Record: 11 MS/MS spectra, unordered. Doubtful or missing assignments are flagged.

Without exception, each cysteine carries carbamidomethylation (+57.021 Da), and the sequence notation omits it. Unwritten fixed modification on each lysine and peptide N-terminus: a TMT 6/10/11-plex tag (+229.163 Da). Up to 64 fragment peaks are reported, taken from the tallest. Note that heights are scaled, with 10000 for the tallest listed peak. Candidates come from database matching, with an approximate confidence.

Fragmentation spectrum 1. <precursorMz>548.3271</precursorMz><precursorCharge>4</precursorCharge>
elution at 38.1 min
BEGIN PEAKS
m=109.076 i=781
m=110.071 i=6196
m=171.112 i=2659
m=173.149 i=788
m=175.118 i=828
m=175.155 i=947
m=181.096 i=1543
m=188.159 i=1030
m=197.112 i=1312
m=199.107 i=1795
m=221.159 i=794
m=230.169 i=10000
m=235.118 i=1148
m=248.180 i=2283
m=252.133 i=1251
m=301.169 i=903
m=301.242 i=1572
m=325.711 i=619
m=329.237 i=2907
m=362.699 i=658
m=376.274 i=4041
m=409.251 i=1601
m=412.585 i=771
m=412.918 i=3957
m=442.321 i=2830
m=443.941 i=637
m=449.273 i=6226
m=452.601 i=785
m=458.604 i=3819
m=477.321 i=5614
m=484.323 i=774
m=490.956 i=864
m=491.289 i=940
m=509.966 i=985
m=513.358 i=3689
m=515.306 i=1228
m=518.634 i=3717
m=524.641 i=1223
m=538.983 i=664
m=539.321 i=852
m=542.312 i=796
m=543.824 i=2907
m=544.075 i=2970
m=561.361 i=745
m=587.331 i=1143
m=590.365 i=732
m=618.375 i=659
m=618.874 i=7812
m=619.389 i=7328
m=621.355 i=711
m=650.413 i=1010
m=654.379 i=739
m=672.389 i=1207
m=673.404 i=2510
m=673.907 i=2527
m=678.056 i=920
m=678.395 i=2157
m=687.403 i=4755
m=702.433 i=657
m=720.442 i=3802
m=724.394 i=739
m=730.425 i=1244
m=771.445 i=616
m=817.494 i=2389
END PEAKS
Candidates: none found
Precursor neutral mass: 2189.279 Da

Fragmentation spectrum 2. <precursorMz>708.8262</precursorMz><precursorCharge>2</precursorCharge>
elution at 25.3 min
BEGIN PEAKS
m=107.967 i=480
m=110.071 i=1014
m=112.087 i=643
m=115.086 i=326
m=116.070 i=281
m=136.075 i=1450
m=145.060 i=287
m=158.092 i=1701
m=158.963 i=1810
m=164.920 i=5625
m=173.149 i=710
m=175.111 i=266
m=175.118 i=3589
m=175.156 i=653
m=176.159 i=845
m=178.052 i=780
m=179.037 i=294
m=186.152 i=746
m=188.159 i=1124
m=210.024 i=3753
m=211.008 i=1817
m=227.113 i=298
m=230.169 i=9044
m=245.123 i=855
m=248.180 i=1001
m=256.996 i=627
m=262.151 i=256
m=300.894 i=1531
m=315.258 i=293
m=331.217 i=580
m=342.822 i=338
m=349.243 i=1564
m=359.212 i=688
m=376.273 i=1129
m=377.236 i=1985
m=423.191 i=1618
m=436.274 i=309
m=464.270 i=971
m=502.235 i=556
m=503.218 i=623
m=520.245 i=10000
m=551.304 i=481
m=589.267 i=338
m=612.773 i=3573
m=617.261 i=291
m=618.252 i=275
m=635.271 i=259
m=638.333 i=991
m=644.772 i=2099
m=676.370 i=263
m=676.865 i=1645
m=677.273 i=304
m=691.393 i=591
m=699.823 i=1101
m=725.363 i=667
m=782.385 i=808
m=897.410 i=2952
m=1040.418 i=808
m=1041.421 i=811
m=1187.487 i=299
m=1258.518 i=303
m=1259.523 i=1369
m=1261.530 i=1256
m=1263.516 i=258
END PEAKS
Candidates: {"FSSSSGDGGGSSR": 0.75, "anything else": 0.25}
Precursor neutral mass: 1415.638 Da
Matched peaks:
112.087  imm. R-NH3
158.092  y1-NH3
175.118  y1
230.169  cleaved tag
245.123  y2-NH3
262.151  y2
349.243  a1
377.236  b1
436.274  a2
464.270  b2
502.235  y6-H2O
503.218  y6-NH3
520.245  y6
551.304  b3
617.261  y7-H2O
635.271  y7
638.333  b4
699.823  precursor-H2O(2+)
725.363  b5
782.385  b6
897.410  b7
1040.418  y12
1041.421  y12 M+1

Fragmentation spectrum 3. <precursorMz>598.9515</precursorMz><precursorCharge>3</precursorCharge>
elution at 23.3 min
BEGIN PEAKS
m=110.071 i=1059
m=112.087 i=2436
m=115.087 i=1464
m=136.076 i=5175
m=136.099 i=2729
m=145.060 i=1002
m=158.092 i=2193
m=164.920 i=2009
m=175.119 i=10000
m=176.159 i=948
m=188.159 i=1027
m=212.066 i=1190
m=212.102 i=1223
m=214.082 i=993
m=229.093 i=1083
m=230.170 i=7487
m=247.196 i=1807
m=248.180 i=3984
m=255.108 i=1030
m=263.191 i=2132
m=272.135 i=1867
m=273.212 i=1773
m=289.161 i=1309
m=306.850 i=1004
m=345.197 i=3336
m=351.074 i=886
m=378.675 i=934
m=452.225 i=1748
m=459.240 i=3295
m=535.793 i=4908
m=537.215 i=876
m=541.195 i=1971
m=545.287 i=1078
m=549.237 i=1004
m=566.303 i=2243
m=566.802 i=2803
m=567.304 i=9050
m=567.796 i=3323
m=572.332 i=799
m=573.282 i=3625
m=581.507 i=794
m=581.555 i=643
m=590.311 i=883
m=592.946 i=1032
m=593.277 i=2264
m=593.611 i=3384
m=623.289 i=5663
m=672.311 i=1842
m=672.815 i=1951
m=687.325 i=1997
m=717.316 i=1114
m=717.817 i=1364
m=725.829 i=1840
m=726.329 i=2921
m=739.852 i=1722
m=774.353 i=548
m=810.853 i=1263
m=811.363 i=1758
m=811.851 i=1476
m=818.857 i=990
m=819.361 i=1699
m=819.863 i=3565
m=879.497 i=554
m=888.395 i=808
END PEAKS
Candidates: {"DNNNSNNR(+14.02)GNYNR": 0.85, "anything else": 0.15}
Share of listed intensity explained: 51%
Organism: Mus musculus
Precursor neutral mass: 1793.833 Da
Matched peaks:
112.087  imm. R-NH3
136.076  imm. Y
158.092  y1-NH3
175.119  y1
230.170  cleaved tag
272.135  y2-NH3
289.161  y2
345.197  b1
452.225  y3
459.240  b2
545.287  a3
549.237  y4-NH3
573.282  b3
592.946  precursor-H2O(3+)
593.277  precursor-NH3(3+)
593.611  precursor-NH3(3+) M+1
623.289  y5
672.311  b10(2+)
672.815  b10(2+) M+1
687.325  b4
717.316  y12-NH3(2+)
717.817  y12-NH3(2+) M+1
725.829  y12(2+)
726.329  y12(2+) M+1
774.353  b5
888.395  b6

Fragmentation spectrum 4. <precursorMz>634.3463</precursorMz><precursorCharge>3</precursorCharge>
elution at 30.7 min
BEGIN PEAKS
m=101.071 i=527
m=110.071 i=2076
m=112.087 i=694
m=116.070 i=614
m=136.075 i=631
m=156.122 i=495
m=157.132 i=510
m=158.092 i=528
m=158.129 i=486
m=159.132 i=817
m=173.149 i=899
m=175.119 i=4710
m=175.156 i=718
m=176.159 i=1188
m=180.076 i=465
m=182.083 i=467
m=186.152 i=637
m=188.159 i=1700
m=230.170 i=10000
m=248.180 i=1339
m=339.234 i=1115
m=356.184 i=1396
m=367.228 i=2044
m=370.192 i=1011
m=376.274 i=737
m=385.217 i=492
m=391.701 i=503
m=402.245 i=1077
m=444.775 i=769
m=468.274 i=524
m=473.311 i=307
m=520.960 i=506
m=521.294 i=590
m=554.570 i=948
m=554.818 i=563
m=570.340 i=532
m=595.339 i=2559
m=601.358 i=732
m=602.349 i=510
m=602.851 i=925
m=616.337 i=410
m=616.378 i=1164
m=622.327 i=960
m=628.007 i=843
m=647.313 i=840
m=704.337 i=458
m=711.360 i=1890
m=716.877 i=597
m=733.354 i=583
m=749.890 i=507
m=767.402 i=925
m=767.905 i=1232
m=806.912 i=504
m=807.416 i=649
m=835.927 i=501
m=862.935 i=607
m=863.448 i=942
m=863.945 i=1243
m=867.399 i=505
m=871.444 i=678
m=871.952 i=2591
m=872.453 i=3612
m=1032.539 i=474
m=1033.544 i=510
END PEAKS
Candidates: {"HTQDATEKENLR at M+1": 0.99}
Share of listed intensity explained: 54%
Organism: Mus musculus
Precursor neutral mass: 1900.017 Da (M+1 peak)
Matched peaks:
101.071  imm. Q
110.071  imm. H
112.087  imm. R-NH3
158.092  y1-NH3
175.119  y1
230.170  cleaved tag
339.234  a1
356.184  b4(2+)
367.228  b1
385.217  y3-NH3
391.701  b5(2+)
402.245  y3
444.775  y5(2+)
468.274  b2
595.339  y8(2+)
628.007  precursor-H2O(3+)
711.360  b4
716.877  y10(2+)
749.890  b9(2+)
767.402  y11(2+)
767.905  y11(2+) M+1
806.912  b10(2+)
807.416  b10(2+) M+1
863.448  b11(2+)
863.945  b11(2+) M+1

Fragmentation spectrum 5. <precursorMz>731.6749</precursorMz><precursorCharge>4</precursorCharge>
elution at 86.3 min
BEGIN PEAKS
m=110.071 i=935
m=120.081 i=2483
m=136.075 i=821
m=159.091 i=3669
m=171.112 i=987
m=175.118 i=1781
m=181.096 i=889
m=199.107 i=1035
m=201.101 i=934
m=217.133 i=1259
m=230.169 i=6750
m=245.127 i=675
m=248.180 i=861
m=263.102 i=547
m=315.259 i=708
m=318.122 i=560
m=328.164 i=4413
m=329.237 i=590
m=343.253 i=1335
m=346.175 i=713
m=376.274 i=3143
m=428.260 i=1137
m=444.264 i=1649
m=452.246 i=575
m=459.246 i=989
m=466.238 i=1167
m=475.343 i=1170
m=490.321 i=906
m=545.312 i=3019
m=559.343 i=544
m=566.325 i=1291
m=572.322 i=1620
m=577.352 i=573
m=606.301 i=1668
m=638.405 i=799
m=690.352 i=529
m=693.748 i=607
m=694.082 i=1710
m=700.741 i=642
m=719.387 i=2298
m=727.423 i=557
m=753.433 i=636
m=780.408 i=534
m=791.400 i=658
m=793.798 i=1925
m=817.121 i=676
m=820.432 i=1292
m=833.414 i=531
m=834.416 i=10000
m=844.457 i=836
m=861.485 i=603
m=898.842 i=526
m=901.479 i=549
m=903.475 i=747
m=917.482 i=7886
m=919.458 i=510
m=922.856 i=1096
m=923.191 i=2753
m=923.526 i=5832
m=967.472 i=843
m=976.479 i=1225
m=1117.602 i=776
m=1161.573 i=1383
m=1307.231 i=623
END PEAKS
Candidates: {"LSDIGEGIREVTIKEWYVK at M+1": 0.90}
Share of listed intensity explained: 25%
Organism: Mus musculus
Precursor neutral mass: 2922.670 Da (M+1 peak)
Matched peaks:
136.075  imm. Y
159.091  imm. W
230.169  cleaved tag
315.259  a1
343.253  b1
376.274  y1
475.343  y2
545.312  b3
638.405  y3
693.748  y13(3+)
694.082  y13(3+) M+1
844.457  b6
901.479  b7

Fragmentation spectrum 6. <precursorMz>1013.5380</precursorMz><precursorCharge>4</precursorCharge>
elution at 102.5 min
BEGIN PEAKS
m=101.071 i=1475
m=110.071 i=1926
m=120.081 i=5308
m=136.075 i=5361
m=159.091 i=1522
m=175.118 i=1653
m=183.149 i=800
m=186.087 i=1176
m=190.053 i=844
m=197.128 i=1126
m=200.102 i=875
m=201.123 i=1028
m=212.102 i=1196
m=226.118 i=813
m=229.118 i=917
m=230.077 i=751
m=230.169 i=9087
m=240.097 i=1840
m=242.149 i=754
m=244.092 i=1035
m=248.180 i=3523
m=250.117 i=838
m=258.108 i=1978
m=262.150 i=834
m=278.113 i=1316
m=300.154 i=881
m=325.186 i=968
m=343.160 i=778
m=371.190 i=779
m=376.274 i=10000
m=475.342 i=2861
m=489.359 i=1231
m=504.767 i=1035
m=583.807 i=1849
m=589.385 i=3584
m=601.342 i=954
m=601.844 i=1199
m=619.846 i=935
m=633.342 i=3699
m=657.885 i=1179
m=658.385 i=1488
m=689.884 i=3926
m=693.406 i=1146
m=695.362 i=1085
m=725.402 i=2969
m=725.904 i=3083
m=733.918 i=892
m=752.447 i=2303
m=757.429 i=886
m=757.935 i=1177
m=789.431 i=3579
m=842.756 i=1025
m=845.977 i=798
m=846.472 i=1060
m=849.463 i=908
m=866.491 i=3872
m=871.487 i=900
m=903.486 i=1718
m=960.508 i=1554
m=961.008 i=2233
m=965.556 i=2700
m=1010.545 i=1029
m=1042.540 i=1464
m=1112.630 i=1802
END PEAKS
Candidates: {"KSEM(+15.99)ESVLAQLDNYGQQELADLFVNYNVK at M+2": 0.90, "KSEM(+15.99)ESVLAQLDN(+0.98)YGQQELADLFVNYNVK at M+1": 0.05}
Share of listed intensity explained: 73%
Organism: Mus musculus
Precursor neutral mass: 4050.123 Da (M+2 peak)
Matched peaks, assuming the first:
101.071  imm. Q
120.081  imm. F
136.075  imm. Y
186.087  internal GQ
200.102  internal AQ
201.123  internal LD-CO
229.118  internal LD
230.077  internal DN
230.169  cleaved tag
240.097  internal QE-H2O
242.149  internal QL
250.117  internal NY-CO
258.108  internal QE
278.113  internal NY
300.154  internal LAD
343.160  internal LDN
371.190  internal QEL
376.274  y1
475.342  y2
583.807  b6(2+)
589.385  y3
633.342  b7(2+)
689.884  b8(2+)
725.402  b9(2+)
725.904  b9(2+) M+1
752.447  y4
789.431  b10(2+)
845.977  b11(2+)
846.472  b11(2+) M+1
849.463  y5-NH3
866.491  y5
903.486  b12(2+)
960.508  b13(2+)
961.008  b13(2+) M+1
965.556  y6
1112.630  y7

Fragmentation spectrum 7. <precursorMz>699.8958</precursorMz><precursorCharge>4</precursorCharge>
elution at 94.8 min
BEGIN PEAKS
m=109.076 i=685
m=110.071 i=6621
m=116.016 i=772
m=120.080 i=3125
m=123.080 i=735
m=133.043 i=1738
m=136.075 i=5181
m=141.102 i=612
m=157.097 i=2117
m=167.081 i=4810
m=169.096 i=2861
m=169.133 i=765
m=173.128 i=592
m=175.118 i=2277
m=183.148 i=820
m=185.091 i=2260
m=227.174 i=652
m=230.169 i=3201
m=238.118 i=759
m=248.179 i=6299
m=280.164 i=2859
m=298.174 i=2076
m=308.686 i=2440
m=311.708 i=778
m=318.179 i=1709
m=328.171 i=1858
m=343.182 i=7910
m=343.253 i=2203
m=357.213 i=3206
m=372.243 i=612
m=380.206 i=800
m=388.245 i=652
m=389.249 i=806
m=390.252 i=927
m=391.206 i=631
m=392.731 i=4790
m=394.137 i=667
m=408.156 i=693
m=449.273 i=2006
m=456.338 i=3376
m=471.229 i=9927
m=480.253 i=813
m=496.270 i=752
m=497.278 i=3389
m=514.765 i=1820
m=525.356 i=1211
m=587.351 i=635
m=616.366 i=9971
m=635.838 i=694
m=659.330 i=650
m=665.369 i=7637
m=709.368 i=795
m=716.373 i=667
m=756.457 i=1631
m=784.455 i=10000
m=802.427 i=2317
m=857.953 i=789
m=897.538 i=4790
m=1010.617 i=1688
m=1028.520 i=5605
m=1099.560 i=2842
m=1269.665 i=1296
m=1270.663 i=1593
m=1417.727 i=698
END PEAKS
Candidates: {"LLCPAILAPSLFGLAPEHPAPGPAR at M+2": 0.99}
Share of listed intensity explained: 61%
Organism: Mus musculus
Precursor neutral mass: 2795.554 Da (M+2 peak)
Matched peaks:
110.071  imm. H
120.080  imm. F
133.043  imm. C(cam)
141.102  internal PA-CO
157.097  internal PS-CO
167.081  internal PS-H2O
169.096  internal PA
175.118  y1
185.091  internal PS
227.174  internal IL
230.169  cleaved tag
280.164  internal PSL-H2O
298.174  internal PSL
318.179  internal LFG
343.253  b1
456.338  b2
480.253  y5-NH3
497.278  y5
514.765  y10(2+)
616.366  b3
665.369  y7
756.457  a5
784.455  b5
802.427  y8
897.538  b6
1010.617  b7
1028.520  y10
1099.560  y11
1269.665  y13
1270.663  y13 M+1

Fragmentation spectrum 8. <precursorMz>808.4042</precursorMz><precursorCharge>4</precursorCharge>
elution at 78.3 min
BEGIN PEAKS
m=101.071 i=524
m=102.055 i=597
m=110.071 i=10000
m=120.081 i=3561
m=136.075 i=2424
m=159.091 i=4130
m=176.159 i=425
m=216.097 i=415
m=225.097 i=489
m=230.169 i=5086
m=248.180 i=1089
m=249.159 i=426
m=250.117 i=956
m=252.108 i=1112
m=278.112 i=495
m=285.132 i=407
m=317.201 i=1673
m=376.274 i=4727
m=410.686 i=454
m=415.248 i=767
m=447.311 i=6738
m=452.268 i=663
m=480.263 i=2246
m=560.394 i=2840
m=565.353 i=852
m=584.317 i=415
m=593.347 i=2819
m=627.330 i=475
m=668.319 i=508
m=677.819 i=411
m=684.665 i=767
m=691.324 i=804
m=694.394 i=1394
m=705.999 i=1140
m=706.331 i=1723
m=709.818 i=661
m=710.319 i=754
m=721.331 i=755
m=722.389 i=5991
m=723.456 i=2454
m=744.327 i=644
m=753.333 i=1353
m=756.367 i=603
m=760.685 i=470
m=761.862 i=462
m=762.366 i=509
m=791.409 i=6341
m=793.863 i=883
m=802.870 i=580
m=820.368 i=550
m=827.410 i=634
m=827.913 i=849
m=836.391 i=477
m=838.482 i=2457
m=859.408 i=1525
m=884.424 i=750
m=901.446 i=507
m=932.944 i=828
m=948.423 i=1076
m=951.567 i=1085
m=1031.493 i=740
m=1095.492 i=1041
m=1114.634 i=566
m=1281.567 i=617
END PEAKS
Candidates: {"GQM(+15.99)EEQFWHSVLFHNYLDYLAK at M+1": 0.55, "GQM(+15.99)EEQFWHSVLFHN(+0.98)YLDYLAK": 0.45}
Organism: Mus musculus
Precursor neutral mass: 3229.588 Da (M+1 peak)
Matched peaks, assuming the first:
101.071  imm. Q
102.055  imm. E
110.071  imm. H
120.081  imm. F
136.075  imm. Y
159.091  imm. W
225.097  internal HS
230.169  cleaved tag
250.117  internal NY-CO
252.108  internal HN
278.112  internal NY
285.132  internal FH
376.274  y1
415.248  b2
447.311  y2
560.394  y3
627.330  b4-CH4SO
691.324  b4
705.999  b15(3+)
706.331  b15(3+) M+1
709.818  b9(2+)
710.319  b9(2+) M+1
723.456  y4
744.327  b10-H2O(2+)
753.333  b10(2+)
756.367  b5-CH4SO
793.863  b11-H2O(2+)
802.870  b11(2+)
820.368  b5
836.391  b18(3+)
838.482  y5
859.408  b12(2+)
884.424  b6-CH4SO
932.944  b13(2+)
948.423  b6
951.567  y6
1031.493  b7-CH4SO
1095.492  b7
1114.634  y7
1281.567  b8

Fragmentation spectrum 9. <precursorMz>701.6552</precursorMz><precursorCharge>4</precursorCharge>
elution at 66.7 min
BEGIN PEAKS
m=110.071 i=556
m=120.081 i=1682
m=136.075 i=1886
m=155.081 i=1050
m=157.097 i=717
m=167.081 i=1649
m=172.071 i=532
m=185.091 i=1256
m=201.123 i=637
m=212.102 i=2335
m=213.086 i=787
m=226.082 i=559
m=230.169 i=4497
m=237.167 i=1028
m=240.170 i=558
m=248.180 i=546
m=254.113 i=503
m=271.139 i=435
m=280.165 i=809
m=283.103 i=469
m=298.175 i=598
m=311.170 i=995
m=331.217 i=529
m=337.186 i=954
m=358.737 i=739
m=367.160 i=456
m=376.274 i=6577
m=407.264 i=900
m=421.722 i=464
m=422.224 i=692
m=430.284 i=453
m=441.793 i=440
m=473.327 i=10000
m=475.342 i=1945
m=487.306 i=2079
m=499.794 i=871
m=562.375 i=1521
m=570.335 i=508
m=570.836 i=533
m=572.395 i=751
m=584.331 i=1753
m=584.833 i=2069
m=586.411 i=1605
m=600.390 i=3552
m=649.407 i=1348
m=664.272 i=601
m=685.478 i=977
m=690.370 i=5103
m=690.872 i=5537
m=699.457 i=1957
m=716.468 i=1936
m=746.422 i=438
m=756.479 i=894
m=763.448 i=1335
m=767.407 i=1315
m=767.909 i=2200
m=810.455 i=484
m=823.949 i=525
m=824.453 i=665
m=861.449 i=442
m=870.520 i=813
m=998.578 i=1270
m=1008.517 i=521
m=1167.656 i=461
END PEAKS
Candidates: {"KEPPPCPDPGISSPSIVLPK at M+1": 0.99}
Share of listed intensity explained: 55%
Organism: Mus musculus
Precursor neutral mass: 2802.592 Da (M+1 peak)
Matched peaks:
230.169  cleaved tag
237.167  y2(2+)
280.165  internal PSI-H2O
298.175  internal PSI
358.737  b2(2+)
367.160  internal PDPG
376.274  y1
407.264  b3(2+)
473.327  y2
584.331  b6(2+)
584.833  b6(2+) M+1
586.411  y3
664.272  internal PPPCPD
685.478  y4
690.370  b8(2+)
690.872  b8(2+) M+1
716.468  b2
767.407  b10(2+)
767.909  b10(2+) M+1
823.949  b11(2+)
824.453  b11(2+) M+1
1167.656  b6

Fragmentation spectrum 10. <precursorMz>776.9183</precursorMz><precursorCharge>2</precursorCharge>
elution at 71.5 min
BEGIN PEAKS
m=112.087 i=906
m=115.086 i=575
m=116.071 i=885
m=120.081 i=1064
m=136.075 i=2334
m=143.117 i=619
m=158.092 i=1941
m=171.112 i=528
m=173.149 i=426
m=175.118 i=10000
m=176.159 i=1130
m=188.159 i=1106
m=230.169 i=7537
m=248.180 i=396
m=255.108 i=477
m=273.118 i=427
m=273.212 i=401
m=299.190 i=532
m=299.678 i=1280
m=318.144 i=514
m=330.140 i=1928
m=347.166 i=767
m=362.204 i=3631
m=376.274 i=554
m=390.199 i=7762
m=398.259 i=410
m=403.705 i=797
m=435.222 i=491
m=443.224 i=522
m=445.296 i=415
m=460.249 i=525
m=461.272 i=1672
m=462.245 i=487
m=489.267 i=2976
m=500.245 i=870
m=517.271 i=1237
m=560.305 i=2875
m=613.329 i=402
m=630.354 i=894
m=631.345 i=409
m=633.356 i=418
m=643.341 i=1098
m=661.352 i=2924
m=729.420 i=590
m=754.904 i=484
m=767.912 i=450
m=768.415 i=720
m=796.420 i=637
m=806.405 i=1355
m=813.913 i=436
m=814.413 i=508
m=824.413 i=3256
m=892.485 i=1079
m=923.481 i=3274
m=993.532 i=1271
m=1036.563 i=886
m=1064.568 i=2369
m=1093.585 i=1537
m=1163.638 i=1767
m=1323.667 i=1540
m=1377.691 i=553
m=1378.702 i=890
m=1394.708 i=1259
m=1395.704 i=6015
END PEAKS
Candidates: {"CVATYVLGIGDR": 0.99}
Share of listed intensity explained: 76%
Precursor neutral mass: 1551.822 Da
Matched peaks:
112.087  imm. R-NH3
136.075  imm. Y
143.117  internal VA-CO
158.092  y1-NH3
171.112  internal VA
175.118  y1
230.169  cleaved tag
273.118  y2-NH3
330.140  y3-NH3
347.166  y3
362.204  a1
390.199  b1
435.222  internal VATY
443.224  y4-NH3
460.249  y4
461.272  a2
489.267  b2
500.245  y5-NH3
517.271  y5
560.305  b3
613.329  y6-NH3
630.354  y6
633.356  a4
643.341  b4-H2O
661.352  b4
729.420  y7
767.912  precursor-H2O(2+)
768.415  precursor-H2O(2+) M+1
796.420  a5
806.405  b5-H2O
824.413  b5
892.485  y8
923.481  b6
993.532  y9
1036.563  b7
1064.568  y10
1093.585  b8
1163.638  y11

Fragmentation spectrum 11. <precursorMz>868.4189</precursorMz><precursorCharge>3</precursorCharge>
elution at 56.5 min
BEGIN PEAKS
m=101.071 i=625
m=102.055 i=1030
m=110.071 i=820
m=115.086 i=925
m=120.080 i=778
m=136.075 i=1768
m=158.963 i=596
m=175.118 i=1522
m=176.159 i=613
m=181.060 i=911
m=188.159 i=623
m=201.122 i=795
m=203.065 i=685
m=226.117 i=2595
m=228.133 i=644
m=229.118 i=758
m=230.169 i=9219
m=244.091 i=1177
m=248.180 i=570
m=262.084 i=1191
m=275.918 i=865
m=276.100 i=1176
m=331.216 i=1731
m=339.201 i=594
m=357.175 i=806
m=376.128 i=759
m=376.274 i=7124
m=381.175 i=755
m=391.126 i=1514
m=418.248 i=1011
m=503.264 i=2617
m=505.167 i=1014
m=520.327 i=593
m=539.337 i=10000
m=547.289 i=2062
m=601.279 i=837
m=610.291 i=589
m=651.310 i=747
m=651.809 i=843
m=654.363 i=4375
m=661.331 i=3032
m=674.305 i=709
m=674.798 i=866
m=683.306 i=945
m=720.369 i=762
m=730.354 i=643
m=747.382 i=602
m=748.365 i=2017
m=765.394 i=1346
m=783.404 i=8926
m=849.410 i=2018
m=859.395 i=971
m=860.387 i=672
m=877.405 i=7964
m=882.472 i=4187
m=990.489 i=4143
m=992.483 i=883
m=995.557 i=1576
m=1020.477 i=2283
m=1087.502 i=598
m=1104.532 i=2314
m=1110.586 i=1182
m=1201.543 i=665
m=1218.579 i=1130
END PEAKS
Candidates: {"TSQ(+0.98)NSELNNM(+15.99)QDLVEDYK": 0.90, "TSQN(+0.98)SELNNM(+15.99)QDLVEDYK": 0.05}
Share of listed intensity explained: 80%
Organism: Homo sapiens
Precursor neutral mass: 2602.235 Da
Matched peaks, assuming the first:
101.071  imm. Q
102.055  imm. E
136.075  imm. Y
201.122  internal DL-CO
228.133  internal LN
229.118  internal DL
230.169  cleaved tag
244.091  internal Q(+0.98)N
262.084  internal NM(+15.99)
276.100  internal M(+15.99)Q
331.216  b1
357.175  internal ELN
376.128  internal NNM(+15.99)
376.274  y1
391.126  internal M(+15.99)QD
418.248  b2
505.167  internal NM(+15.99)QD
539.337  y2
547.289  b3
654.363  y3
661.331  b4
720.369  a5
730.354  b5-H2O
748.365  b5
765.394  y4-H2O
783.404  y4
849.410  a6
859.395  b6-H2O
860.387  b6-NH3
877.405  b6
882.472  y5
990.489  b7
995.557  y6
1020.477  y15-NH3(2+)
1087.502  b8-NH3
1104.532  b8
1110.586  y7
1201.543  b9-NH3
1218.579  b9

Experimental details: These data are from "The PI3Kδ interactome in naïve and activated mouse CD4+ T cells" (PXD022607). This one is from Mus musculus. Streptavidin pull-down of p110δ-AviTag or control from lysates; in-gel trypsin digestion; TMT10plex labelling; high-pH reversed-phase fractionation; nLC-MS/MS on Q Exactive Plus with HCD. Experimental condition: material: CD4+ T cell blasts; extract: streptavidin affinity purification; mixed: p110δ-AviTag vs control pull-down, unstimulated vs TCR-stimulated. The peptides come from proteins digested with trypsin. Mass spectrometer: Q Exactive Plus. Fragmentation method: HCD.